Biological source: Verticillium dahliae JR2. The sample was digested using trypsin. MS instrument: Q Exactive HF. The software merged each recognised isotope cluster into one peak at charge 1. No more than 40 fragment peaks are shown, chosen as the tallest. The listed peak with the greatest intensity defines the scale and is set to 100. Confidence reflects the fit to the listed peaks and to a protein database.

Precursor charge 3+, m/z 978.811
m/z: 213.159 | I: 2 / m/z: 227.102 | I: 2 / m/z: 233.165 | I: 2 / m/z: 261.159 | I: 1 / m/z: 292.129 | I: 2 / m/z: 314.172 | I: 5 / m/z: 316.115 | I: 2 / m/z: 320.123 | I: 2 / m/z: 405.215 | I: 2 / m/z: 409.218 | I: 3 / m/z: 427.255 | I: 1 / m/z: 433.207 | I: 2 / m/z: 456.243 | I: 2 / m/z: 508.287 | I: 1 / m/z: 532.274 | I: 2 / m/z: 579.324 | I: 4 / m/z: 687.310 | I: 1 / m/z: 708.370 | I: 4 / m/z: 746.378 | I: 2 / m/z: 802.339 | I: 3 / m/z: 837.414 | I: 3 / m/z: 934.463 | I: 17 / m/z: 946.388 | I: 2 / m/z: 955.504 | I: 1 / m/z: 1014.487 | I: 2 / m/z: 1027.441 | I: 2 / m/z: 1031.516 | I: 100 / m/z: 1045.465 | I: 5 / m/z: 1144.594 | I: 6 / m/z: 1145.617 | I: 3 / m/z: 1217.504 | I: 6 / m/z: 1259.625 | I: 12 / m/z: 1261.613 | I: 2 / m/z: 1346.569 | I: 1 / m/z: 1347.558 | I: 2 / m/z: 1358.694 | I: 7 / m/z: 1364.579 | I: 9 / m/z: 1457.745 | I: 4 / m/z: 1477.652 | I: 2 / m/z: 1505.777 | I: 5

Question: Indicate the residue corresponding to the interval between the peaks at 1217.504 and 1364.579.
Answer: Measured gap 147.075 versus residue mass 147.068: a match to phenylalanine (F).

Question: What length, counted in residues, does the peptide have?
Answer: 27 amino acid residues.

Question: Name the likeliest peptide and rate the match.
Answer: LLNDC[+57.0215]ADSGVN[+0.9840]GFIVVDLPPEEAVSFR
How sure: fairly confident, 95%

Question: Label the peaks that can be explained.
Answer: 213.159 = IV internal | 227.102 = PE internal | 233.165 = FI-CO internal | 261.159 = FI internal | 314.172 = VVD internal | 320.123 = N[+0.9840]GF internal | 405.215 = AVSF internal | 409.218 = y3 | 427.255 = IVVD internal | 433.207 = N[+0.9840]GFI internal | 456.243 = b4 | 508.287 = y4 | 579.324 = y5 | 687.310 = b6 | 708.370 = y6 | 802.339 = b7 | 837.414 = y7 | 934.463 = y8 | 946.388 = b9 | 1014.487 = y9-NH3 | 1027.441 = b10-H2O | 1031.516 = y9 | 1045.465 = b10 | 1144.594 = y10 | 1217.504 = b12 | 1259.625 = y11 | 1346.569 = b13-H2O | 1347.558 = b13-NH3 | 1358.694 = y12 | 1364.579 = b13 | 1457.745 = y13 | 1477.652 = b14